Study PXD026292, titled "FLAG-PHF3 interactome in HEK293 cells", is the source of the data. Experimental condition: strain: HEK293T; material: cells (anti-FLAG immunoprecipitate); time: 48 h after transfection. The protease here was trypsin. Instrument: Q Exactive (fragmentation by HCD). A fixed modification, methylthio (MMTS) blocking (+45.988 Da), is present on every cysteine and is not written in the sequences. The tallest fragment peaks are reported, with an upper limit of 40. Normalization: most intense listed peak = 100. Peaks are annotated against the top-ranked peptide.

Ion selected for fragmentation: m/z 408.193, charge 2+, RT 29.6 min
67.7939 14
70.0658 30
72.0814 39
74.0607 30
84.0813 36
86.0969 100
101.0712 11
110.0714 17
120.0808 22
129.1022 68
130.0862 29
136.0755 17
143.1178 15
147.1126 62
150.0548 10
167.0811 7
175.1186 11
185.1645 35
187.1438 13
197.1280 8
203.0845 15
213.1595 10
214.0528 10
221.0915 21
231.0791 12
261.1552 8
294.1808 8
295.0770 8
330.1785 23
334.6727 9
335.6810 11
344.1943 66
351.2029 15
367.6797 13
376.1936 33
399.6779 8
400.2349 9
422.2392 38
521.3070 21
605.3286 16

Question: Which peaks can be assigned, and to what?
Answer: 147.1126: y(1) +K, 294.1808: y(2) +F, 351.2029: y(3) +G, 422.2392: y(4) +A, 521.3070: y(5) +V, 261.1552: y(5) 2+, 334.6727: y(6) 2+ +M[Oxidation], 295.0770: b(2) +M[Oxidation]M[Oxidation], 129.1022: y(1)-H2O, 130.0862: y(1)-NH3, 231.0791: b(2)-CH4SO, 376.1936: prec-CH4SO 2+, 399.6779: prec-NH3 2+, 72.0814: Imm-V, 84.0813: Imm-K-NH3, 120.0808: Imm-F

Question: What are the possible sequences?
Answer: M[Oxidation]M[Oxidation]VAGFK (prob. 0.99)

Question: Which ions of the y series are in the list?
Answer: y1, y2, y3, y4, y5 and y6.

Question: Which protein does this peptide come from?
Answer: Heterogeneous nuclear ribonucleoprotein U (HNRNPU, Q00839), residues 537 to 543.

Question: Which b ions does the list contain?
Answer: b2.